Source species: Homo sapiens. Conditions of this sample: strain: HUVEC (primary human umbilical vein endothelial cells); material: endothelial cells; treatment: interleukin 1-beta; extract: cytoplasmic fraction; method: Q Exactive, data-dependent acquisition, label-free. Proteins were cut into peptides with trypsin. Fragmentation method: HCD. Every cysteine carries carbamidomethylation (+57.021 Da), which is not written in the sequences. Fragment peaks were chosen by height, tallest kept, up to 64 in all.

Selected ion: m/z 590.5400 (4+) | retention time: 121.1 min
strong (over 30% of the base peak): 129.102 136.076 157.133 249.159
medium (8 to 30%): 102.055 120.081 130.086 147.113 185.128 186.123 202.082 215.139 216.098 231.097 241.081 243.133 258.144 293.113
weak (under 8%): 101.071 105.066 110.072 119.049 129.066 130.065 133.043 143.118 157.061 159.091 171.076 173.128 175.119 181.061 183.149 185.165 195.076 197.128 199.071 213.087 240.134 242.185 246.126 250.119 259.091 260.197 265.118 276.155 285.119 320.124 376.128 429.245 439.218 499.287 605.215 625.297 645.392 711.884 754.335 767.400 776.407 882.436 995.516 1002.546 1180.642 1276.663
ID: ALEESN(+0.98)YELEGKIKEWYEK, probable
Molecular formula: C107H159N23O37 | Mass error: +1.8 ppm | Intensity explained: 65% | Bonds covered: 11 of 18 | Protein: Keratin, type I cytoskeletal 10 (KRT10, P13645) | Location: 166-184 | Protein's organism: Homo sapiens | Observed mass: 2358.131 Da | Order not shown by the fragments: A1-L2, E3-Y7, L9-E10, G11-K12
Annotation: y_1 at 147.113 | y_2 at 276.155 | y_3 at 439.218 | y_4 at 625.297 | y_5 at 754.335 | y_6 at 882.436 | y_7 at 995.516 | y_9 at 1180.642 | y_11++ at 711.884 | y_12++ at 776.407 | b_2 at 185.128 | y_1-H2O at 129.102 | y_1-NH3 at 130.086 | y_2-H2O at 258.144 | y_12-H2O++ at 767.400 | a_2 at 157.133 | internal-GK at 186.123 | internal-LE-CO at 215.139 | internal-EE-CO at 231.097 | internal-EE-H2O at 241.081 | internal-KI at 242.185 | internal-LE at 243.133 | internal-EE at 259.091 | internal-YE-CO at 265.118 | internal-YE at 293.113 | E immonium at 102.055 | Y immonium at 136.076 | W immonium at 159.091